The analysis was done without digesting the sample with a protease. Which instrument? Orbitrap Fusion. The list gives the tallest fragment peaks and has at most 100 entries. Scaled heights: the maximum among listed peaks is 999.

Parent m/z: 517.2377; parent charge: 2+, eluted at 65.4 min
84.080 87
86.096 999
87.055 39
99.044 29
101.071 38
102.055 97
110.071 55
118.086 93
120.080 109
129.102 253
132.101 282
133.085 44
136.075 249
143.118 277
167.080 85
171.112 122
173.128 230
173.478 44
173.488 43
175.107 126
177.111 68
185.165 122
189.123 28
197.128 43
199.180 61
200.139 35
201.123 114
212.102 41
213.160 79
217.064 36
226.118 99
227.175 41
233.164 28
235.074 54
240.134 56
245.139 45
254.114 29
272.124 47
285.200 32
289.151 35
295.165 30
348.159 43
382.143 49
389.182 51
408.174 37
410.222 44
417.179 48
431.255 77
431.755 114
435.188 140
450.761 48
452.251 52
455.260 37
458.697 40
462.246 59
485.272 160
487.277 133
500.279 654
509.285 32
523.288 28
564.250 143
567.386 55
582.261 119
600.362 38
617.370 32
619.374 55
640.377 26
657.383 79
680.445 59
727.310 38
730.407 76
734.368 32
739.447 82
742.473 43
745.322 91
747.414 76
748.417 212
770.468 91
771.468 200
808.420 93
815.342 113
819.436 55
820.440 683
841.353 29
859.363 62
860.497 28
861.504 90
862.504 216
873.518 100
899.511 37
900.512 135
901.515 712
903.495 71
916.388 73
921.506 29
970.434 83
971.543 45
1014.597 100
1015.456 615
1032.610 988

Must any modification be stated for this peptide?
Yes, it carries oxidation on M3.

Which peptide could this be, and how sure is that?
TVM[Oxidation]SFYNGV
Certainty: secure
Lower-ranked matches: none

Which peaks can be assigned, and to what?
136.075 = immonium Y, 173.128 = a2, 564.250 = b5-H2O, 435.188 = b4, 175.107 = y2, 582.261 = b5, 201.123 = b2, 815.342 = y7-H2O, 120.080 = immonium F, 118.086 = y1, 745.322 = b6, 916.388 = b8, 859.363 = b7, 417.179 = b4-H2O, 272.124 = y3-NH3, 348.159 = b3, 87.055 = immonium N, 727.310 = b6-H2O, 289.151 = y3, 841.353 = b7-H2O

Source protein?
Histone-lysine N-methyltransferase SETD7 (SETD7, Q8WTS6), residues 240 to 248.

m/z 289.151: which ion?
m/z 289.151 is identified as y3, representing the last 3 residues (NGV), charge 1+.

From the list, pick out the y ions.
y1, y2 and y3.

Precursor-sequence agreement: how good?
Using the theoretical m/z of 517.2366, one obtains an error of +2.1 ppm.